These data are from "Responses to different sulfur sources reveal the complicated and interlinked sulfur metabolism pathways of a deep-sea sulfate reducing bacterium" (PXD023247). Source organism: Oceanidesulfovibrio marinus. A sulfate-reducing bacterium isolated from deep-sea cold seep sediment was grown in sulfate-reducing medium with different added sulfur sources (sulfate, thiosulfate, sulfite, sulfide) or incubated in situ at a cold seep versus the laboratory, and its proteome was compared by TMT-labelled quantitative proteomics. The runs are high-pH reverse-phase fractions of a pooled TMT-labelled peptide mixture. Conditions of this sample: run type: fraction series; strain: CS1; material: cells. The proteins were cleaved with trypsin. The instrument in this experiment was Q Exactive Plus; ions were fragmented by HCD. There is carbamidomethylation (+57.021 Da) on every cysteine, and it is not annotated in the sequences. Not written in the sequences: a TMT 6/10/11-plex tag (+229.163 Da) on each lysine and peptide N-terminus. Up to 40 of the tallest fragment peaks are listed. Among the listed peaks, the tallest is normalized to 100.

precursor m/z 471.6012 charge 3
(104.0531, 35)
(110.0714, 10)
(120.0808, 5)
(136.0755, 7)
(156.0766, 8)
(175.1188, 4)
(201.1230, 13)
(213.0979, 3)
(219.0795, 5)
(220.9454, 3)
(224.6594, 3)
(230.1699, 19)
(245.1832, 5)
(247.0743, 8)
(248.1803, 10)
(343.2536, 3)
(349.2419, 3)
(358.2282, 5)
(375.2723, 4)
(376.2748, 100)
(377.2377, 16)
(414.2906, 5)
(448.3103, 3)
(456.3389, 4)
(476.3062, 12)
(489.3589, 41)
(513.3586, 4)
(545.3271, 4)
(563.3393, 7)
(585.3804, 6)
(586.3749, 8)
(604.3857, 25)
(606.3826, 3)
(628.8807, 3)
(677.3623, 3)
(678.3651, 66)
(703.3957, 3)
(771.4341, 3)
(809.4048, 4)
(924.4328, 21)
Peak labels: 104.0531 Imm-M | 120.0808 Imm-F | 219.0795 int(DM-CO) | 230.1699 whole tag | 245.1832 y2++ | 247.0743 int(DM) | 349.2419 a1 | 376.2748 y1 | 377.2377 b1 | 448.3103 a2 | 476.3062 b2 | 489.3589 y2 | 545.3271 b3-H2O | 563.3393 b3 | 586.3749 y3-H2O | 604.3857 y3 | 678.3651 b4 | 809.4048 b5 | 924.4328 b6
What it could be:
1. FVSDMDLK | 99%
Molecular formula: C58[13C]8H107N11[15N]2O18S
Precursor error: +2.2 ppm
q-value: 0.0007
Species: Oceanidesulfovibrio marinus
Measured neutral mass: 1411.782 Da
Order not shown by the fragments: none